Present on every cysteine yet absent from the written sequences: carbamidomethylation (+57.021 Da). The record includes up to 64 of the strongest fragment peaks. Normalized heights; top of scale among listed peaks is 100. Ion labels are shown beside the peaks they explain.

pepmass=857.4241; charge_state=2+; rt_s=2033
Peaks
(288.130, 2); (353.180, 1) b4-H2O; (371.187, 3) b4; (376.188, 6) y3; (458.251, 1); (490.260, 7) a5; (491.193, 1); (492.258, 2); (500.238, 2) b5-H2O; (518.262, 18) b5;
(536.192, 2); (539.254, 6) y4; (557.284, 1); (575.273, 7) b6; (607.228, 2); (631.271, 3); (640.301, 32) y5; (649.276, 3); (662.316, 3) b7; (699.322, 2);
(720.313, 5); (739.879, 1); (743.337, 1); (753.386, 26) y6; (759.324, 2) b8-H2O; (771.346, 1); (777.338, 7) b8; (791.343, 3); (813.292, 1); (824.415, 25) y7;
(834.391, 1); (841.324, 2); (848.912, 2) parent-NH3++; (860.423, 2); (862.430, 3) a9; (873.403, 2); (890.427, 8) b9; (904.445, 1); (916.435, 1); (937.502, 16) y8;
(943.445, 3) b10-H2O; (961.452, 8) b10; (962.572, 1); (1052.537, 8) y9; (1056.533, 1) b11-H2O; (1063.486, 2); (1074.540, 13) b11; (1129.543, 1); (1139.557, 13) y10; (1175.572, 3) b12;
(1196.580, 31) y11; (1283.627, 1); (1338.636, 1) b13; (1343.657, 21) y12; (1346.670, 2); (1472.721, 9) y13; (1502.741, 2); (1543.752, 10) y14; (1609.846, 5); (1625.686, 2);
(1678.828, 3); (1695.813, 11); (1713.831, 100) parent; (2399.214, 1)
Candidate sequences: {"GLAEFGSDLAITYNSR": "very high, 99%"}
PTMs: none; Chemical formula: C75H116N20O26; Matched intensity: 84%; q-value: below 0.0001; Source protein: NADP-dependent mannitol dehydrogenase (PDIGIT_LOCUS2583, A0A9W4U528); Residues: 40-55

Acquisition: Source organism: Periconia digitata. Experimental condition: strain: Y3 (CNCM I-4278); material: mycelium. Cleavage enzyme: trypsin. Analysis was carried out on timsTOF Pro.